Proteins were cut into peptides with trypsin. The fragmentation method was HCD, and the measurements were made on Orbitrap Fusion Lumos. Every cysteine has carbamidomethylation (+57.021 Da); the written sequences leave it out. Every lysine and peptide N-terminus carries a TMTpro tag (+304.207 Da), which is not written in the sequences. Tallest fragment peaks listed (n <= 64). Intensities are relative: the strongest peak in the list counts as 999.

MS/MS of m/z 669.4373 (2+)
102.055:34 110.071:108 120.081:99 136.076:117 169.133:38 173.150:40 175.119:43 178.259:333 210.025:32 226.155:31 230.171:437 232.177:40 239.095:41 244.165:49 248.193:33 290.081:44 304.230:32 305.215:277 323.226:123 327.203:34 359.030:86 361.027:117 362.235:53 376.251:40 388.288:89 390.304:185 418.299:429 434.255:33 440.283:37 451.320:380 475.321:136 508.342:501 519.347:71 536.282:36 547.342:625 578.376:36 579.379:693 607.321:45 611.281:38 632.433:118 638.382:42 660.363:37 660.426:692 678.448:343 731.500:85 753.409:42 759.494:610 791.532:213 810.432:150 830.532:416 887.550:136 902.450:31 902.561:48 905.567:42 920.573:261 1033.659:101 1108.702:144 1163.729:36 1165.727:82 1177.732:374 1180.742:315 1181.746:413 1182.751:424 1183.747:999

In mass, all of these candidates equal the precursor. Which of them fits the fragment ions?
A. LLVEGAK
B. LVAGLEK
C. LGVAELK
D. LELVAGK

D
Looking at matched b and y ions, we get 6 for A, 4 for B, 5 for C and 12 for D.

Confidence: confident
Peak labels: 451.32 y1; 508.34 y2; 579.38 y3; 678.45 y4; 791.53 y5; 920.57 y6; 418.30 b1; 547.34 b2; 660.43 b3; 759.49 b4; 830.53 b5; 887.55 b6; 902.56 y6-H2O; 390.30 a1; 519.35 a2; 632.43 a3; 731.50 a4; 102.06 imm E; 305.22 tag ion